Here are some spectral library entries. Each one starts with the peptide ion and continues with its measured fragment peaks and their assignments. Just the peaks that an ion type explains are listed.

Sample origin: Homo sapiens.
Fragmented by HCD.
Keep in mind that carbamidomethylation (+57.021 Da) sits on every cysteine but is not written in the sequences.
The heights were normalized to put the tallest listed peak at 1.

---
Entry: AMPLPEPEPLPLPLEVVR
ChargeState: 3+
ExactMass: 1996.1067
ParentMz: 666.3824
mass: [102.056,175.091,175.120,183.150,199.109,203.086,211.145,227.104,300.139,324.158,340.188,356.723,373.258,385.228,413.224,421.283,437.242,439.258,453.200,461.792,502.302,534.294,550.255,566.865,615.387,639.320,647.378,663.339,679.910,695.412,712.439,792.952,825.526,865.415,922.578,1075.557,1132.716,1358.816]
intensity: [0.038,0.184,0.077,0.598,0.108,0.121,0.399,0.313,0.101,0.083,0.052,0.375,0.043,0.028,0.055,0.030,0.247,0.040,0.204,0.117,0.112,0.027,0.027,0.043,0.085,0.065,0.027,0.394,0.065,0.034,1.000,0.027,0.066,0.130,0.912,0.095,0.156,0.051]
label: ["Imm-E","a2+","y1+","int(PL-CO)","int(PE-CO)","b2+","int(PL)","int(PE)","b3+","int(PEP)","int(LPE)","y6++","y3+","a4+","b4+","int(PLPL)","int(PLPE)","int(PLEV)","int(PEPE)","y8++","y4+","int(PLPEP)","int(PEPEP)","y10++","y5+","b6+","int(PEPLPL)","int(PLPEPE)","y12++","y6-NH3+","y6+","y14++","y7+","b8+","y8+","b10+","y10+","y12+"]
Probability correct: 99%

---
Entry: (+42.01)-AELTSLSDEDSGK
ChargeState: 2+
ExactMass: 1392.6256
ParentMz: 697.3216
mass: [114.055,129.103,130.087,147.113,187.145,197.129,203.068,204.135,215.104,215.139,243.098,291.166,328.188,356.182,388.186,406.192,439.221,447.138,457.229,517.226,526.254,535.238,650.265,719.292,737.298,850.384,919.407,937.414]
intensity: [0.477,0.161,0.021,0.044,0.030,0.035,0.047,0.143,0.032,0.222,1.000,0.350,0.383,0.751,0.046,0.236,0.333,0.042,0.302,0.061,0.131,0.225,0.218,0.061,0.801,0.267,0.052,0.416]
label: ["b1+","y1-H2O+","y1-NH3+","y1+","int(LT-CO)","int(LT-H2O)","int(SD)","y2+","a2+","int(LT)","b2+","y3+","a3+","b3+","y4-H2O+","y4+","b4-H2O+","int(SDED)","b4+","y5-H2O+","b5-H2O+","y5+","y6+","y7-H2O+","y7+","y8+","y9-H2O+","y9+"]
Probability correct: 99%

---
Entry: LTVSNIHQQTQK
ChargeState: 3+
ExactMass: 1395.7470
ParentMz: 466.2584
mass: [110.072,129.103,147.113,187.145,197.130,215.140,275.173,301.152,376.220,385.203,441.745,498.767,504.280,533.771,542.284,583.303,591.818,615.311,632.338,633.832,642.341,769.397,882.484,996.518,1083.563]
intensity: [0.074,0.187,0.204,0.749,0.126,0.372,0.055,0.155,0.131,0.072,0.199,0.206,0.172,0.176,0.922,0.137,1.000,0.166,0.338,0.081,0.741,0.749,0.136,0.071,0.236]
label: ["Imm-H","y1-H2O+","y1+","a2+","b2-H2O+","b2+","y2+","int(VSN)","y3+","y6++","y7++","y8++","y4+","y9-NH3++","y9++","y10-NH3++","y10++","y5-NH3+","y5+","y11-NH3++","y11++","y6+","y7+","y8+","y9+"]
Probability correct: 99%